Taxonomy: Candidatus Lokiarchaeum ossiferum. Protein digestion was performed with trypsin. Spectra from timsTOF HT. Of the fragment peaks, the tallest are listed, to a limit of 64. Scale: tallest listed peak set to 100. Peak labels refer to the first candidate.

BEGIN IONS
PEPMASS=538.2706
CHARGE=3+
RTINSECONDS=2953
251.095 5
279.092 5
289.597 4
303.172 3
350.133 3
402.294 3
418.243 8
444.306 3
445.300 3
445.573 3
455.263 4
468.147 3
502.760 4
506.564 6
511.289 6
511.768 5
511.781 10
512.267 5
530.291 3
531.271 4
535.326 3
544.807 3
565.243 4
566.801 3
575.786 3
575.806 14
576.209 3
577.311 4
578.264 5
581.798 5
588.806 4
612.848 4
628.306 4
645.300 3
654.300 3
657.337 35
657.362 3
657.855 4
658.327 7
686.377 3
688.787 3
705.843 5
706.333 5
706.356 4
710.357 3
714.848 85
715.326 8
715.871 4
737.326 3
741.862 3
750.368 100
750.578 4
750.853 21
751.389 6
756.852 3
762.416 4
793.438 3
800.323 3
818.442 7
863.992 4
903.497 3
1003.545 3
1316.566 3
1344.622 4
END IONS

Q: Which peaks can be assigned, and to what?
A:
750.368 y(11)^2
714.848 y(10)^2
657.337 y(9)^2
575.806 y(8)^2
418.243 y(6)^2
511.289 y(7)^2
578.264 WYLD internal
706.333 y(10)-17^2
705.843 y(10)-18^2
350.133 ADY internal
444.306 y(3)
1003.545 y(7)-18
566.801 y(8)-18^2
741.862 y(11)-17^2

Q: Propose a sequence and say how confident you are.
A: IADYEWYLDLRR
Assignment confidence: almost certain, 99%

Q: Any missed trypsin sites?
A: The number of missed sites is 1: after R11.

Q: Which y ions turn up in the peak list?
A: y3, y6, y7, y8, y9, y10 and y11.